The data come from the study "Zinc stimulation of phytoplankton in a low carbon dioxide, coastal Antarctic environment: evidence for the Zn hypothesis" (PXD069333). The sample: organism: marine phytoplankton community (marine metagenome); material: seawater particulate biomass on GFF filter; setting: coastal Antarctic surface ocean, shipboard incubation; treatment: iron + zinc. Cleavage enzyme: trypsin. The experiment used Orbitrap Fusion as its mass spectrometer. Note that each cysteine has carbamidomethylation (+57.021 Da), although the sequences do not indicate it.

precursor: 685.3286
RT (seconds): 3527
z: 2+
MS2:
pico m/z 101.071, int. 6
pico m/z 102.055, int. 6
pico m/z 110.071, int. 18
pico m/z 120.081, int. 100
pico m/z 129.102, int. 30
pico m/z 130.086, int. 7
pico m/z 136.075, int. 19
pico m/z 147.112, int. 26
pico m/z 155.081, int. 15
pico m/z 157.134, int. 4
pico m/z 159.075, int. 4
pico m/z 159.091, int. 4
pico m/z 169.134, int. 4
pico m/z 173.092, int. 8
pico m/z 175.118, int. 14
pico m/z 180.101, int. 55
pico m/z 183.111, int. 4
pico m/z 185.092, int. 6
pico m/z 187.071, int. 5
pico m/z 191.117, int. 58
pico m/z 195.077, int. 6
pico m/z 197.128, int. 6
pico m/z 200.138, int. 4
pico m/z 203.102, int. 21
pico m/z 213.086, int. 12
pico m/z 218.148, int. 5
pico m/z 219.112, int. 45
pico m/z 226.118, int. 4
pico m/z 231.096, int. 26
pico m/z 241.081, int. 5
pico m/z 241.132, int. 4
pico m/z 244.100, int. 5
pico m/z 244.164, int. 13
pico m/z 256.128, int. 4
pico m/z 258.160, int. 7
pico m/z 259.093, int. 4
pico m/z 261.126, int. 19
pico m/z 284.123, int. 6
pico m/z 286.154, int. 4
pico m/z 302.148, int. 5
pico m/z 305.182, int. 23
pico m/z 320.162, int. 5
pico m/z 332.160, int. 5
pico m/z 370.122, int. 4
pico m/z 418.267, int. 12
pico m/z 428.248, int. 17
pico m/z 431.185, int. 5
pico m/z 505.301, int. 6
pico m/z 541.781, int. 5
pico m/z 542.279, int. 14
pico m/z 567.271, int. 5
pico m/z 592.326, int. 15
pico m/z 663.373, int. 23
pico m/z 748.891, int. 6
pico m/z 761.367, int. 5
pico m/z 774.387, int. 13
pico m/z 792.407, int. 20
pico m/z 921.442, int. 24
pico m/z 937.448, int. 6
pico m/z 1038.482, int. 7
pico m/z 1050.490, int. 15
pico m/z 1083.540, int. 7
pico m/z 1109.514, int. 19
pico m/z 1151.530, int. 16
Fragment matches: 147.112: y1 +K, 218.148: y2 +A, 305.182: y3 +S, 418.267: y4 +I, 505.301: y5 +S, 592.326: y6 +S, 663.373: y7 +A, 792.407: y8 +E, 921.442: y9 +E, 1050.490: y10 +E, 1151.530: y11 +T, 219.112: b2 +FA, 320.162: b3 +T, 129.102: y1-H2O, 130.086: y1-NH3, 200.138: y2-H2O, 774.387: y8-H2O, 567.271: y11-H2O^2, 302.148: b3-H2O, 431.185: b4-H2O, 191.117: a2, 155.081: int AT-H2O, 159.075: int AS, 173.092: int AT, 203.102: int TE-CO, 213.086: int TE-H2O, 231.096: int TE, 241.081: int EE-H2O, 259.093: int EE, 102.055: immonium E, 120.081: immonium F
Shortlist:
1. FATEEEASSISAK (confidence 99%)
Chemical formula: C58H92N14O24
Theoretical neutral mass: 1368.6409 Da
Precursor error: +1.3 ppm
Intensity explained: 64%
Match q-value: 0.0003
Precursor neutral mass: 1368.643 Da
Order taken from the database: F1-A2